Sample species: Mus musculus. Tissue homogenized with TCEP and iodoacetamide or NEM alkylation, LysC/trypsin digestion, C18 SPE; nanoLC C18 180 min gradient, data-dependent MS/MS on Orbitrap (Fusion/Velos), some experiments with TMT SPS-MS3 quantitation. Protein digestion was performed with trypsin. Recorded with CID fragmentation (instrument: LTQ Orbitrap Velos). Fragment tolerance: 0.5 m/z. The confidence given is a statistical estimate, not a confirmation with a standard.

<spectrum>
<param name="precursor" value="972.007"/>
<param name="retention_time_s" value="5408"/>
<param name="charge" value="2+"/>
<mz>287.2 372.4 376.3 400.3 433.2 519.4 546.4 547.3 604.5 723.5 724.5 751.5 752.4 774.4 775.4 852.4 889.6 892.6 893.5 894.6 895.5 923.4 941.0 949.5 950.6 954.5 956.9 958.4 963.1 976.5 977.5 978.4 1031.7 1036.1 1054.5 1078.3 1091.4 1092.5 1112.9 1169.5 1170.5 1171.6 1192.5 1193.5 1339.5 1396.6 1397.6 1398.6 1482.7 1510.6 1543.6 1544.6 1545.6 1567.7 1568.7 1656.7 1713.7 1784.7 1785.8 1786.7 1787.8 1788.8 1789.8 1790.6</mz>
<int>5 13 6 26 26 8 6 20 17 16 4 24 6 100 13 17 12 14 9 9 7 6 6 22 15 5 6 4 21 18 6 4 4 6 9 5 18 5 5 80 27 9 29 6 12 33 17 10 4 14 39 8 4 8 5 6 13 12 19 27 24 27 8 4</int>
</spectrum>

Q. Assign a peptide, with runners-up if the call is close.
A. (+229.16)-GIFGFTDSDC(+125.05)IGK(+229.16) [0.99]

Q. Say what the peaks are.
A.
- b1, 287.2
- y1, 376.3
- b2, 400.3
- y2, 433.2
- a3, 519.4
- b3, 547.3
- b4, 604.5
- a5, 723.5
- b5, 751.5
- b5 iso1, 752.4
- y4, 774.4
- y4 iso1, 775.4
- b6, 852.4
- y5, 889.6
- b7-H2O, 949.5
- b7-H2O iso1, 950.6
- y6-H2O, 958.4
- precursor-H2O^2, 963.1
- y6, 976.5
- y6 iso1, 977.5
- b8, 1054.5
- y7, 1091.4
- y7 iso1, 1092.5
- b9, 1169.5
- b9 iso1, 1170.5
- y8, 1192.5
- y8 iso1, 1193.5
- y9, 1339.5
- y10, 1396.6
- a11, 1482.7
- b11, 1510.6
- y11, 1543.6
- y11 iso1, 1544.6
- b12, 1567.7
- b12 iso1, 1568.7
- y12, 1656.7

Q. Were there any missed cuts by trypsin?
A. There are none.

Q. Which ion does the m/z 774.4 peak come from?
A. m/z 774.4 is assigned as y4, that is, the last 4 residues (CIGK), charge 1+.